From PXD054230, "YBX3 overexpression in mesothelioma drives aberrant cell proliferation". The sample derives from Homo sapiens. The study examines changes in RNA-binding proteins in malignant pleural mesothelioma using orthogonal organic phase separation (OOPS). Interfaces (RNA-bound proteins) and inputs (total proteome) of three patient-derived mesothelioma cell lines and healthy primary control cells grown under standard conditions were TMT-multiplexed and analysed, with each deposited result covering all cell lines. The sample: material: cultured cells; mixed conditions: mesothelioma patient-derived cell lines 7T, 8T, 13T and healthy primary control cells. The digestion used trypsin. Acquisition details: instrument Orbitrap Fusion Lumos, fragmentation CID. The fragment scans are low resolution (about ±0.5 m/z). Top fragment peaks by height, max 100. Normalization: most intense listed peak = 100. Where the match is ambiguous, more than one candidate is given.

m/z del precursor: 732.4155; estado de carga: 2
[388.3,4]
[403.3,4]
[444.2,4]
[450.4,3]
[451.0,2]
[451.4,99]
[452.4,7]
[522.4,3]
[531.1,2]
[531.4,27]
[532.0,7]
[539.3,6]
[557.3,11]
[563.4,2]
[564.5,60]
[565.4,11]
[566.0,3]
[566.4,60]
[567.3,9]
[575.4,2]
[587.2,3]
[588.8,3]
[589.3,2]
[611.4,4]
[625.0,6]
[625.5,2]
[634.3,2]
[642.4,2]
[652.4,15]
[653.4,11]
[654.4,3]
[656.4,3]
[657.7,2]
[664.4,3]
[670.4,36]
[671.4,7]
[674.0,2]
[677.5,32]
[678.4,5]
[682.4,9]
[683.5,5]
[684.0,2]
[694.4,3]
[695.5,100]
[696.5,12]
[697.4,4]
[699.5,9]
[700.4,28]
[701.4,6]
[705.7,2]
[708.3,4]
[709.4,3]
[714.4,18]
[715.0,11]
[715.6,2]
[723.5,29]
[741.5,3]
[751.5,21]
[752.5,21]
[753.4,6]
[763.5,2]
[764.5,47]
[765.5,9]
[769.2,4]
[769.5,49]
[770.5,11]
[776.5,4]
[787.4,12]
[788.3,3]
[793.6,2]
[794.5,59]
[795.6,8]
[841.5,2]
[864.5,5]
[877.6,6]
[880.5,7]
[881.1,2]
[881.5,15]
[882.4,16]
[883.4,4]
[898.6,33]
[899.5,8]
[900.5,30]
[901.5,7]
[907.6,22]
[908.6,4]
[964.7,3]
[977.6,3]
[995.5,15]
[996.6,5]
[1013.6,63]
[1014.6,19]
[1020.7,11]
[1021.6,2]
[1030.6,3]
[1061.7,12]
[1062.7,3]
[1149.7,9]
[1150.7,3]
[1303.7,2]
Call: NTVELLVEDK(+304.21)
Probability correct: 99%
Modifications: a TMTpro tag on K10 | Chemical formula: C58[13C]7H111N13[15N]2O22 | Mass error: -2.7 ppm | Explained intensity: 62% | Bond coverage: 8 of 9 | Residues the ladder does not order: N1-T2
Interpreted peaks: y3 at 695.5 | y1 at 451.4 | b9 at 1013.6 | y2 at 566.4 | y4 at 794.5 | b7 at 769.5 | b6 at 670.4 | b8 at 898.6 | precursor-H2O++ at 723.5 | y5 at 907.6 | b7-NH3 at 752.5 | b7-H2O at 751.5 | b9 isotope at 1014.6 | b9-H2O at 995.5 | b6-H2O at 652.4 | b8-NH3 at 881.5 | y3 isotope at 696.5 | b5 at 557.3 | y6 at 1020.7 | b7 isotope at 770.5 | y7 at 1149.7 | y2 isotope at 567.3 | y4 isotope at 795.6 | b8 isotope at 899.5 | b6 isotope at 671.4 | y1 isotope at 452.4 | b8-H2O at 880.5 | y8++ at 625.0 | b5-H2O at 539.3 | b7-NH3 isotope at 753.4 | y5 isotope at 908.6 | b4 at 444.2 | y4-H2O at 776.5 | y7 isotope at 1150.7 | a7 at 741.5 | y6 isotope at 1021.6